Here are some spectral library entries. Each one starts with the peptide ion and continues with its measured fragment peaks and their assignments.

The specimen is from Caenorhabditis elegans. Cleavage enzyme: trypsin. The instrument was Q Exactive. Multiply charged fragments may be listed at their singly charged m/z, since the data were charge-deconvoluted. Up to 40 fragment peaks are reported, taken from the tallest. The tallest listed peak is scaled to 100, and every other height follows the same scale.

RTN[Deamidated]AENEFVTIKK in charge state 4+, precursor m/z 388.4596
pic 147.065 intensité 11
pic 147.113 intensité 36 y1
pic 159.076 intensité 10
pic 159.092 intensité 8
pic 159.112 intensité 8
pic 167.055 intensité 8
pic 175.119 intensité 37
pic 187.144 intensité 7
pic 201.123 intensité 29
pic 214.634 intensité 14
pic 218.150 intensité 8
pic 219.149 intensité 8
pic 223.064 intensité 26
pic 226.082 intensité 10
pic 242.150 intensité 9
pic 275.207 intensité 18 y2
pic 292.139 intensité 7
pic 299.062 intensité 16
pic 301.198 intensité 7
pic 322.187 intensité 9
pic 333.187 intensité 10
pic 347.193 intensité 6
pic 355.070 intensité 17
pic 370.245 intensité 11
pic 371.229 intensité 19
pic 373.183 intensité 100 b3
pic 374.136 intensité 5
pic 393.225 intensité 11
pic 404.225 intensité 12
pic 416.223 intensité 7 a4
pic 428.261 intensité 24
pic 439.159 intensité 13
pic 444.219 intensité 57 b4
pic 489.340 intensité 28 y4
pic 546.323 intensité 17
pic 551.294 intensité 12
pic 588.407 intensité 10 y5
pic 616.366 intensité 9
pic 624.273 intensité 8
pic 735.476 intensité 11 y6
Estimated probability: 98%

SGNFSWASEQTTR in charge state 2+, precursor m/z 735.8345
pic 140.045 intensité 9
pic 152.056 intensité 48
pic 160.351 intensité 4
pic 162.495 intensité 4
pic 175.119 intensité 8 y1
pic 195.896 intensité 4
pic 259.103 intensité 34 b3
pic 312.154 intensité 6
pic 313.122 intensité 4
pic 341.146 intensité 11
pic 386.992 intensité 4
pic 506.723 intensité 4
pic 615.140 intensité 5
pic 634.307 intensité 5
pic 677.830 intensité 5
pic 721.342 intensité 44 y6
pic 792.386 intensité 100 y7
pic 799.429 intensité 5
pic 933.161 intensité 5
pic 978.462 intensité 62 y8
pic 1065.494 intensité 89 y9
Estimated probability: 99%